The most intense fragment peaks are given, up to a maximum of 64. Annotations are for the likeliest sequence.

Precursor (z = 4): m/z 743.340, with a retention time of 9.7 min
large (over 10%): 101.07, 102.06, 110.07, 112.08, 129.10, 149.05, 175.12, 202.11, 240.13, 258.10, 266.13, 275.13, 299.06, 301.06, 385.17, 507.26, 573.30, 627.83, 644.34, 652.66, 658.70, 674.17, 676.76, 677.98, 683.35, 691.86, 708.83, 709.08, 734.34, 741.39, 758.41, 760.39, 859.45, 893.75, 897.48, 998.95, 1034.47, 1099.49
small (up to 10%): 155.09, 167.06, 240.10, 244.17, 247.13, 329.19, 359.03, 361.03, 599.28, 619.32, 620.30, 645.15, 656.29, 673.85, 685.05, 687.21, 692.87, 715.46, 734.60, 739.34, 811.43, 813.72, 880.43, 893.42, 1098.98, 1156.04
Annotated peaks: 175.12 y1, 329.19 y3, 627.83 y11++, 691.86 y12++, 760.39 y13++, 507.26 y13+++, 998.95 y17++, 1034.47 y18++, 1098.98 y19++, 708.83 y24++++, 275.13 b2, 619.32 y11-NH3++, 683.35 y12-NH3++, 385.17 b3-H2O, 258.10 b4-NH3++, 247.13 a2, 101.07 immonium Q, 102.06 immonium E, 110.07 immonium H, 709.08 y24++++ isotope, 1099.49 y19++ isotope
Peptide matches:
* HHQEKLEASDC(cam)DHQQNSPTLERPGR selected as M+1 | low, 60%
* HHQ(deam)EKLEASDC(cam)DHQQNSPTLERPGR | very low, 30%
The extra dalton could be deamidation or an isotope peak.
Protein match: Nicotinamide/nicotinic acid mononucleotide adenylyltransferase 1 (NMNAT1, Q9HAN9); Location: 101-125; Protein's organism: Homo sapiens

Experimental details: The sample was prepared from Homo sapiens. Conditions of this sample: material: peripheral blood mononuclear cells; treatment: inflammatory stimulation; extract: nuclear proteins; method: Q Exactive LC-MS/MS. Cleavage enzyme: trypsin. For these spectra the fragmentation method was HCD.